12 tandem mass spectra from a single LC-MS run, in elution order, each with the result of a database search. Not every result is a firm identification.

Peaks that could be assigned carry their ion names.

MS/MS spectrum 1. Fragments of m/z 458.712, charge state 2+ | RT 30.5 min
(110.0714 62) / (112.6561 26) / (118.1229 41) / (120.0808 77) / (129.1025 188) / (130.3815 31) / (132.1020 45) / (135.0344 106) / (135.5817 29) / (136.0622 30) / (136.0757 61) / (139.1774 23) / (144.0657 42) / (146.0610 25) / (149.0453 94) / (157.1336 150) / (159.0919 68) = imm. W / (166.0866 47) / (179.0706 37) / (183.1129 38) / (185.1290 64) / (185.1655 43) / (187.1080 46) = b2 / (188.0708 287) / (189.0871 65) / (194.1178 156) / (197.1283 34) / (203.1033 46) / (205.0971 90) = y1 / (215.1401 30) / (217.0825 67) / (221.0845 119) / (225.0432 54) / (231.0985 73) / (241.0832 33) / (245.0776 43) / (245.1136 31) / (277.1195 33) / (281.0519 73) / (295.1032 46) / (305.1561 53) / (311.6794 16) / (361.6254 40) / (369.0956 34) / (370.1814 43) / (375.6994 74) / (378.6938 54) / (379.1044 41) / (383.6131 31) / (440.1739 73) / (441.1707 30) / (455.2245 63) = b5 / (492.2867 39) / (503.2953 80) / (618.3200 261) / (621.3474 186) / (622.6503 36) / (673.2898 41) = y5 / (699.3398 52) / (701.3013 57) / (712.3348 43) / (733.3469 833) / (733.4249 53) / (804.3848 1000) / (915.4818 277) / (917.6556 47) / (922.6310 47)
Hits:
- SVGNPQEW, toss-up

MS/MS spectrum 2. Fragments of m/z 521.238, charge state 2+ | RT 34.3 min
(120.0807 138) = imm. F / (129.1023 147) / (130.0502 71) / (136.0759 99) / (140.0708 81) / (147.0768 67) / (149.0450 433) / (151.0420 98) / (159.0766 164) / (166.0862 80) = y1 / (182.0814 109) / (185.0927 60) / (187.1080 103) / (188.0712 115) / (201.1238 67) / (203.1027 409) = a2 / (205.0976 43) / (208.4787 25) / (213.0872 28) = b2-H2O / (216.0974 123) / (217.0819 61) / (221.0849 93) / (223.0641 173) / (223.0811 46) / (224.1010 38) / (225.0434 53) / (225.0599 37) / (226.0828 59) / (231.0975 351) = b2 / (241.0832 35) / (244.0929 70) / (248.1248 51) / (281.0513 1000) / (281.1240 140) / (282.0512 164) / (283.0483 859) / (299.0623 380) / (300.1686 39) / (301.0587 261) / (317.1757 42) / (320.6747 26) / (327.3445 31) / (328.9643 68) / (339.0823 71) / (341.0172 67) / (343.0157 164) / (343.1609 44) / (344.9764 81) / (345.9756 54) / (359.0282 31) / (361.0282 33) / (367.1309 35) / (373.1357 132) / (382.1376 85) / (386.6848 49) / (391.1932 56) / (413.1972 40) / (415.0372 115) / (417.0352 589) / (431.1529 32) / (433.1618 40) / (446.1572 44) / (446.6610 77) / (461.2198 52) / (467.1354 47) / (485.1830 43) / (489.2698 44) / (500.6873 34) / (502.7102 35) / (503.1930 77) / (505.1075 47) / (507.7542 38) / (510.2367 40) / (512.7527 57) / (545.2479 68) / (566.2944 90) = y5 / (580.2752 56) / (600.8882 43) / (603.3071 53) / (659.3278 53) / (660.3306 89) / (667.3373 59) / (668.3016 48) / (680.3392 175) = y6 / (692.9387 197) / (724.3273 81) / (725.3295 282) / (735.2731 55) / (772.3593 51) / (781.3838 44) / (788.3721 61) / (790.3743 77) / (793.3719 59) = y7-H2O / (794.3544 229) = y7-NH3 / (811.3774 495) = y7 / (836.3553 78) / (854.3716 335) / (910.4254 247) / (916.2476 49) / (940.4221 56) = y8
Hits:
- TEMNGKNTF, very likely
Calculated mass: 1040.4597 Da
Protein: NADH dehydrogenase [ubiquinone] 1 alpha subcomplex subunit 12 (NDUFA12, Q9UI09)
Organism: Homo sapiens
Order not fixed by the main ion series: G5-T8

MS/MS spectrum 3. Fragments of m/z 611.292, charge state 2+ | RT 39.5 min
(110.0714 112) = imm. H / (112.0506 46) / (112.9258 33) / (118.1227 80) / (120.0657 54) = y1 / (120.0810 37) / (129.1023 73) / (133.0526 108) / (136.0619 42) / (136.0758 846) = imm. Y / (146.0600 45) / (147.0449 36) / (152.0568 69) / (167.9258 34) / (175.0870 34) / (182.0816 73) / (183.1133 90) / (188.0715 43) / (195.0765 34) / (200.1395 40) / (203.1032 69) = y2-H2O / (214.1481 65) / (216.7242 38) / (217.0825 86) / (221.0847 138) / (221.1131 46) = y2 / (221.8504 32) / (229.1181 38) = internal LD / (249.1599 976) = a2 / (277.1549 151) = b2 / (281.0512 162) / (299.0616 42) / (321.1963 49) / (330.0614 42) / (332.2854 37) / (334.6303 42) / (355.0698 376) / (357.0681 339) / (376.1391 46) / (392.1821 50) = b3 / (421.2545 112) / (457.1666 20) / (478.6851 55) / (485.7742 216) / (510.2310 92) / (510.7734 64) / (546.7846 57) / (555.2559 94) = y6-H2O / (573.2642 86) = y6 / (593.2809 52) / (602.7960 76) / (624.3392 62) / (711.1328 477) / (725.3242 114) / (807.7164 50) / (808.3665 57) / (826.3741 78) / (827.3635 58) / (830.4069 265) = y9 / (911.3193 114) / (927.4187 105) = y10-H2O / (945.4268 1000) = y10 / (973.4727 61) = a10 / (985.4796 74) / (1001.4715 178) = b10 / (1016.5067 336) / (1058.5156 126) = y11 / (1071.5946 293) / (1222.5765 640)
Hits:
- YLDSGIHSGATT, very likely
Calculated mass: 1220.5673 Da
Protein: Catenin beta-1 (CTNNB1, P35222)
Organism: Homo sapiens
Order not fixed by the main ion series: S4-I6, H7-A10

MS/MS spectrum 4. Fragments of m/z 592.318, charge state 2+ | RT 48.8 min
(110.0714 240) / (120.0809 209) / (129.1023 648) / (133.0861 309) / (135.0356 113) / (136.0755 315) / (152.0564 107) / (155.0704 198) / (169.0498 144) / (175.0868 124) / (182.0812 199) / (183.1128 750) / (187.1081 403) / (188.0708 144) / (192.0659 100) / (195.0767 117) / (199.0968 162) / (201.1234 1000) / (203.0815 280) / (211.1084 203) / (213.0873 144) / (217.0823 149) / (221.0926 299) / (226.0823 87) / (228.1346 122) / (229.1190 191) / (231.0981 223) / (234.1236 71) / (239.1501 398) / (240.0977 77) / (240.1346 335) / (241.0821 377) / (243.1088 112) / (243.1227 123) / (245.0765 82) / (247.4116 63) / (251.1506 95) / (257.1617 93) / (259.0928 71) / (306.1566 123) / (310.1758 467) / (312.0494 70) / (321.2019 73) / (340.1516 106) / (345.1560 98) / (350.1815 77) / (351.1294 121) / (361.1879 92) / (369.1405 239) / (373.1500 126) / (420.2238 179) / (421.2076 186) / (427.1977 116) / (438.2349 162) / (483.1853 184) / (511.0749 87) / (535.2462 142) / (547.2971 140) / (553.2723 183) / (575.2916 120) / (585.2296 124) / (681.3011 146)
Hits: not identified

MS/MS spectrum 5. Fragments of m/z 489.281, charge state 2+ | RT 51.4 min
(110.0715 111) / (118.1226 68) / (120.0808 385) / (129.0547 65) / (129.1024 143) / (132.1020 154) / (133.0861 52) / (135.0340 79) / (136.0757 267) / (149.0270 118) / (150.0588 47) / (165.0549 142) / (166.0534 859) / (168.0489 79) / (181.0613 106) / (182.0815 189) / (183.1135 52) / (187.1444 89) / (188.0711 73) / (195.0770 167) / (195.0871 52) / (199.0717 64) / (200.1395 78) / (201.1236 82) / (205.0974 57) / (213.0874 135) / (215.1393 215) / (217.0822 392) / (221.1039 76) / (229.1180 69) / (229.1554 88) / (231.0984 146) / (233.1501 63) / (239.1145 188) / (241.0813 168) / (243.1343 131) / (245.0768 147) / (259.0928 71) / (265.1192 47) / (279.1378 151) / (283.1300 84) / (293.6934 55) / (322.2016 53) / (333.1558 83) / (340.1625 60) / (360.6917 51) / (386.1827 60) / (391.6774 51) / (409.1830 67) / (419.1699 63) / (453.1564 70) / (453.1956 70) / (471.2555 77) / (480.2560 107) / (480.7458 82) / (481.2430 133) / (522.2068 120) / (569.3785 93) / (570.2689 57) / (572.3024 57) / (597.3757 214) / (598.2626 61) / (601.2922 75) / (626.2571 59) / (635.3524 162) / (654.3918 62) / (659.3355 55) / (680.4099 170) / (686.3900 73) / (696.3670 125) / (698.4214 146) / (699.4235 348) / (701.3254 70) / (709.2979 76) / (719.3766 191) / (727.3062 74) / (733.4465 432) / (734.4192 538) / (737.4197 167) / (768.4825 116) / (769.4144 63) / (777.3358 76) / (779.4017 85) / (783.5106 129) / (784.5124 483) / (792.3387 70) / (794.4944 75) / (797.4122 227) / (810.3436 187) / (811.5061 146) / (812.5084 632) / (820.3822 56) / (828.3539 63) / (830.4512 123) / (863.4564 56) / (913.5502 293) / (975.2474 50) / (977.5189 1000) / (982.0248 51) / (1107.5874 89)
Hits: unidentified

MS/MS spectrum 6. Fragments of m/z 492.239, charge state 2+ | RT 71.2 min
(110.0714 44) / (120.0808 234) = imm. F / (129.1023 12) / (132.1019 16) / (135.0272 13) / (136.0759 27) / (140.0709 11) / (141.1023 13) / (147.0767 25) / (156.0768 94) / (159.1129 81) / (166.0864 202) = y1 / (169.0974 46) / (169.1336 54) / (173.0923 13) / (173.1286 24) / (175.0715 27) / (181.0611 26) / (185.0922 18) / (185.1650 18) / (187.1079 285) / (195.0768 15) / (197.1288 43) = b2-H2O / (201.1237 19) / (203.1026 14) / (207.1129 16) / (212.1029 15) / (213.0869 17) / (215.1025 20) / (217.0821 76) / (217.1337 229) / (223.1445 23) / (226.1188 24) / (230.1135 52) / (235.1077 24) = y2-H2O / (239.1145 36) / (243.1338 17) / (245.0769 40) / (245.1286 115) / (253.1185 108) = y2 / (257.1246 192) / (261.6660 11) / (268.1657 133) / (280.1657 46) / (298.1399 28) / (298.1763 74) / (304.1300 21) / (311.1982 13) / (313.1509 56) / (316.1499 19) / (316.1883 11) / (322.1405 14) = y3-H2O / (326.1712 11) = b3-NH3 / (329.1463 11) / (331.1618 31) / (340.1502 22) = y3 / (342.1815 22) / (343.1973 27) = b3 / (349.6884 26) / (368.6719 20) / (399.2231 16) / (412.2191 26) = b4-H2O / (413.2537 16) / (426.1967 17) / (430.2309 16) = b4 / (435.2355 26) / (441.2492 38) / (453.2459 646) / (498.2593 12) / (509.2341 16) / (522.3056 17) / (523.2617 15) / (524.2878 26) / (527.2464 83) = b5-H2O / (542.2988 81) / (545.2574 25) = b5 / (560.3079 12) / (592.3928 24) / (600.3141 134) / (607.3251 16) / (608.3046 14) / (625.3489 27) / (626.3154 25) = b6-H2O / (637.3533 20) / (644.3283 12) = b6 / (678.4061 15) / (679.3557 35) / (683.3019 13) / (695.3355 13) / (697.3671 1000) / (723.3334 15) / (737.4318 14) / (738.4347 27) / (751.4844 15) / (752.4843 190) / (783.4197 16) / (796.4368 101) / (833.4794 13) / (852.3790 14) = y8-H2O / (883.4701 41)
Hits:
- LTQSDVSSF, toss-up
- DVTQTVSSF, toss-up

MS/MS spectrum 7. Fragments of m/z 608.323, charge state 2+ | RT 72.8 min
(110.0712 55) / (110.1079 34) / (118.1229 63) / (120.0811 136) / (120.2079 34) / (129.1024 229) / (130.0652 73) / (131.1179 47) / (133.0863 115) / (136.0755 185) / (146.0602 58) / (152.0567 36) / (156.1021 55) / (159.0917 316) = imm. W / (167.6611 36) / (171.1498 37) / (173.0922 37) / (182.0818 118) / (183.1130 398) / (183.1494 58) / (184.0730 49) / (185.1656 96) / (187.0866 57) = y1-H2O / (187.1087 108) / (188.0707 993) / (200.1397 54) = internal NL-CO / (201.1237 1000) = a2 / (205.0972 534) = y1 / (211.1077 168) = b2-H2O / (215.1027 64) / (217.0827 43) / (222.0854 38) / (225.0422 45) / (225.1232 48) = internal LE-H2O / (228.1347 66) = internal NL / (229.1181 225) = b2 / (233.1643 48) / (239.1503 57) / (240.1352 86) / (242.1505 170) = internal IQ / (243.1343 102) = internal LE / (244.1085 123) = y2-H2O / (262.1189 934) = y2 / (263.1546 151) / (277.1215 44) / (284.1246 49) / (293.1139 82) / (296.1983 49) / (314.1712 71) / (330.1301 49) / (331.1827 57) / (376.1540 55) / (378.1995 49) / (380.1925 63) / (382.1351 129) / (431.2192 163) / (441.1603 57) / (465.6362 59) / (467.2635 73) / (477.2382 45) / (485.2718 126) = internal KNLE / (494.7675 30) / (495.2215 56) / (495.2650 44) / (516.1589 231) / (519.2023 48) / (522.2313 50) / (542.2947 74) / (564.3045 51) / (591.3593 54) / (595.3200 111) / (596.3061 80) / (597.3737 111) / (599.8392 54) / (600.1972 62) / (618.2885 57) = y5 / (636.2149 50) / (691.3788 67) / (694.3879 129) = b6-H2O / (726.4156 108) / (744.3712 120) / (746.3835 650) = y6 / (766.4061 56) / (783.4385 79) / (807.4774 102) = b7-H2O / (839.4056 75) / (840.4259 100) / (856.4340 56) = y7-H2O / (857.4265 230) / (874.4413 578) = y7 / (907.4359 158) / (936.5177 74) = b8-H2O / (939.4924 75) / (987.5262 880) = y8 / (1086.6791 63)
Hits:
- EVIQKNLEGW, near certain
Calculated mass: 1214.6295 Da
Protein: SH3 and PX domain-containing protein 2B (SH3PXD2B, A1X283)
Organism: Homo sapiens
Order not fixed by the main ion series: E1-V2, N6-E8

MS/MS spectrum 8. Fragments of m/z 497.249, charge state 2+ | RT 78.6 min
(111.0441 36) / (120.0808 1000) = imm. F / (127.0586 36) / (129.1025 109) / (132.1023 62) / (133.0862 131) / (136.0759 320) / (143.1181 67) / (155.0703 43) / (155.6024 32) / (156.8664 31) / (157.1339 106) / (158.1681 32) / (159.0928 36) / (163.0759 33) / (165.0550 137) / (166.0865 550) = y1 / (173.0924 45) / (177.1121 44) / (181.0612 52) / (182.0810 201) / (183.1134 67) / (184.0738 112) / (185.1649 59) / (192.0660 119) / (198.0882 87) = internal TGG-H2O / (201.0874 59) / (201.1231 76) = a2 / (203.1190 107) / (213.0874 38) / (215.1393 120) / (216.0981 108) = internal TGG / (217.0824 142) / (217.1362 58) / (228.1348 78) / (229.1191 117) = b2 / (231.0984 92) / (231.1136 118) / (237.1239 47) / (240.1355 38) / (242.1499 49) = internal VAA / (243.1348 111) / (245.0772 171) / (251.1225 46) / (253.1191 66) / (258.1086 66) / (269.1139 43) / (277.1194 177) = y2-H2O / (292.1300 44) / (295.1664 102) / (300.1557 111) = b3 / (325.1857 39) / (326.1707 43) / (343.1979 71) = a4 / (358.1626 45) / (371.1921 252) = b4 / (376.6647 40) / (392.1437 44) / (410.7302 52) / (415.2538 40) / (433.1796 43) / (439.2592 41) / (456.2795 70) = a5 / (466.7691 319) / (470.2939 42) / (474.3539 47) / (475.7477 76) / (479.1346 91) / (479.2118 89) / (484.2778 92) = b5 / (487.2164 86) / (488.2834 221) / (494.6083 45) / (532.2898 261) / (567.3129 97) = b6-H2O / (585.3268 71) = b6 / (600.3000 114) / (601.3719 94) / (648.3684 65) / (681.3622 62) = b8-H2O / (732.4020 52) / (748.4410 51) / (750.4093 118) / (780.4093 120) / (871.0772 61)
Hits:
- EVAALTGGEF, likely
- LADAINTEF, long shot

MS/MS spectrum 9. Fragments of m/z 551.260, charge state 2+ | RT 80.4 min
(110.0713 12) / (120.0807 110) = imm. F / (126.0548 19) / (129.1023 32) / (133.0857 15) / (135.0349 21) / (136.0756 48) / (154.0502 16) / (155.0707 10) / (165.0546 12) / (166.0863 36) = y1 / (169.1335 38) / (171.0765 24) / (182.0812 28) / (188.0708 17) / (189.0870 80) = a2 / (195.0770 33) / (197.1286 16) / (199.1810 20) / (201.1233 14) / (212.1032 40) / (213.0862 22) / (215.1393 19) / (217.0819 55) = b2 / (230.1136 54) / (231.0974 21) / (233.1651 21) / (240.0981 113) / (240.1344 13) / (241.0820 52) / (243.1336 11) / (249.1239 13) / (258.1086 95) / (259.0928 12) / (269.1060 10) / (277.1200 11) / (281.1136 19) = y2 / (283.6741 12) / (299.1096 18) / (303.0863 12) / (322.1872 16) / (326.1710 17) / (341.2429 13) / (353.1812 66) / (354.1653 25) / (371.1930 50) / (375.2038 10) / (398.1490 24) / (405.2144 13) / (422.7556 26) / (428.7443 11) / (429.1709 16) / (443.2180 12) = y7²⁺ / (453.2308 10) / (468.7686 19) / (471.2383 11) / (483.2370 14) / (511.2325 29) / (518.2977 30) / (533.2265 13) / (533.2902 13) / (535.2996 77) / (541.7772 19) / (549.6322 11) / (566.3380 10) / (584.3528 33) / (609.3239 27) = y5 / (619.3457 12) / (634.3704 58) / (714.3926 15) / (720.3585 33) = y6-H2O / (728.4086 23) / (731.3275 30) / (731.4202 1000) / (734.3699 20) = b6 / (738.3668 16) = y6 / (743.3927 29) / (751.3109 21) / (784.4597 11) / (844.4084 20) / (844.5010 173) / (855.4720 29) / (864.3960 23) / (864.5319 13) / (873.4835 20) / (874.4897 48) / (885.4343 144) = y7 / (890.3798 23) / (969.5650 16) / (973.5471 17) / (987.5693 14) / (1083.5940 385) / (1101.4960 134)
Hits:
- SEFEKLSDF, very likely
Calculated mass: 1100.5026 Da
Protein: FACT complex subunit SSRP1 (SSRP1, Q08945)
Organism: Homo sapiens
Order not fixed by the main ion series: S1-E2, K5-L6
Another precursor seems to contribute: QEIPVNVRF (2+, m/z 551.31): 258.1086 (b2) | 322.1872 (y2) | 371.1930 (b3) | 535.2996 (y4) | 634.3704 (y5) | 731.4202 (y6) | 844.5010 (y7) | 973.5471 (y8)

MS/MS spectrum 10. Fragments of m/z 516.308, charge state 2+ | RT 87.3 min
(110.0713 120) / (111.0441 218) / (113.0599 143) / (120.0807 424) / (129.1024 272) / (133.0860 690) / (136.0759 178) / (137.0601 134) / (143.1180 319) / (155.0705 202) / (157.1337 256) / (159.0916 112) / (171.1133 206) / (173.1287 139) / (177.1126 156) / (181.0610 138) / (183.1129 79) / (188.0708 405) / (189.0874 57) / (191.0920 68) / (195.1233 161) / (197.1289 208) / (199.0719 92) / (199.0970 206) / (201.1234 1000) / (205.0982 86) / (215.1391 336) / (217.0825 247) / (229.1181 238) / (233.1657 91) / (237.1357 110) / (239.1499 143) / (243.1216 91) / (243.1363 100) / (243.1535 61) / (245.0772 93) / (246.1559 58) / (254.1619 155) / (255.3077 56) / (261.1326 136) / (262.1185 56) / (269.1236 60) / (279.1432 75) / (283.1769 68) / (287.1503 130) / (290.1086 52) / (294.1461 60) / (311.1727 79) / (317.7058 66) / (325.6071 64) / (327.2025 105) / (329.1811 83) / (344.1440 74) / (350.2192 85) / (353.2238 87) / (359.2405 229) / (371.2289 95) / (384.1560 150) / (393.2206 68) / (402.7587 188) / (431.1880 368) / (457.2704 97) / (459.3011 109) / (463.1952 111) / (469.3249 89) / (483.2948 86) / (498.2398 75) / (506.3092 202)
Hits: unassigned

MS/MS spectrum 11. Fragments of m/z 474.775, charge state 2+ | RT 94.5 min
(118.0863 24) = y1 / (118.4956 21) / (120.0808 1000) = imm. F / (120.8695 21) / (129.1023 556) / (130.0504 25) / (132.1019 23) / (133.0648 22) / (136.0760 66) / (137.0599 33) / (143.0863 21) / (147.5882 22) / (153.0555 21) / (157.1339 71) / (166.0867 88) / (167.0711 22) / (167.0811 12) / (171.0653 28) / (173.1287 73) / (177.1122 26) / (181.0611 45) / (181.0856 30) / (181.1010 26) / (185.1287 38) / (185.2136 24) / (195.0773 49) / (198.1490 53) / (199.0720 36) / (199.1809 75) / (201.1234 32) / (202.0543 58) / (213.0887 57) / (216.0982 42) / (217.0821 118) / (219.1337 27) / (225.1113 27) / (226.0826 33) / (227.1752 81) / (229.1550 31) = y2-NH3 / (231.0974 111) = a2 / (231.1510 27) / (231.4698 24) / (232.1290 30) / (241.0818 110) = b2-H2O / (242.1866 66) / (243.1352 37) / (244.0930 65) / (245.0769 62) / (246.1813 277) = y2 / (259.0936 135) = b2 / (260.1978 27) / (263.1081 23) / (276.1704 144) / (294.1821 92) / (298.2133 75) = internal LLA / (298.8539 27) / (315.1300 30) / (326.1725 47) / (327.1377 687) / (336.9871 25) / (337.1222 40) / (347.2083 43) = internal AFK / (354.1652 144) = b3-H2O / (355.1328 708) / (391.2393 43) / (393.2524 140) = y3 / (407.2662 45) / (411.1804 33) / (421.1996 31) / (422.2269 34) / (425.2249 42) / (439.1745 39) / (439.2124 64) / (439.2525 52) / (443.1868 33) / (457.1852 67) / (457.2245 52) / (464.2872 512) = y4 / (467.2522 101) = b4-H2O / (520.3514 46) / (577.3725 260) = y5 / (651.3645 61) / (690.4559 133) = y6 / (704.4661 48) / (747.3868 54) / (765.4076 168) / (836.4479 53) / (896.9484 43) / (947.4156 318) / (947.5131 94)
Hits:
- EELLAFKV, near certain
Calculated mass: 947.5328 Da
Protein: Nuclear receptor subfamily 1 group D member 2 (NR1D2, Q14995)
Organism: Homo sapiens
Order not fixed by the main ion series: none

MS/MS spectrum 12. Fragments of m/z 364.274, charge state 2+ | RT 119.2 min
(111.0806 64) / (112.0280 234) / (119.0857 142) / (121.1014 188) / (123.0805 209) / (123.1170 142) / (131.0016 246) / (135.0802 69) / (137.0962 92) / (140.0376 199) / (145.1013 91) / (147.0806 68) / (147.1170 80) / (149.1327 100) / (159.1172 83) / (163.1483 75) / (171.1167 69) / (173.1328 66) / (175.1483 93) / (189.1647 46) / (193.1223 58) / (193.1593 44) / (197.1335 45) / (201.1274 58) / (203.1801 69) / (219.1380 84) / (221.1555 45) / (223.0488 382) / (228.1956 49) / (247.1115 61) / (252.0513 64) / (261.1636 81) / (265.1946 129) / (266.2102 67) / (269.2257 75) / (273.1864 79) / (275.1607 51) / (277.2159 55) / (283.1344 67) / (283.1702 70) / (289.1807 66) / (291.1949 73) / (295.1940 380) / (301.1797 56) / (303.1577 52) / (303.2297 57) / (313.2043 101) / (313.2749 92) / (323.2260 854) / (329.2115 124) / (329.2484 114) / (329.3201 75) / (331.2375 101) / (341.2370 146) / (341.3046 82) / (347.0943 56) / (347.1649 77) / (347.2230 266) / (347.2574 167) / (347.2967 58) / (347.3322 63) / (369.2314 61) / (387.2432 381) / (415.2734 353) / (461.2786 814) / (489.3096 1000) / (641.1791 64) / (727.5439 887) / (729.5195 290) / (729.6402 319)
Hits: unidentified

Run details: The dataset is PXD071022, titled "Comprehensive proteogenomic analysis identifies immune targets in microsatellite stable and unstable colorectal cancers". Sample from Homo sapiens. The workflow contained no protease digestion step. The spectra were recorded on Orbitrap Ascend.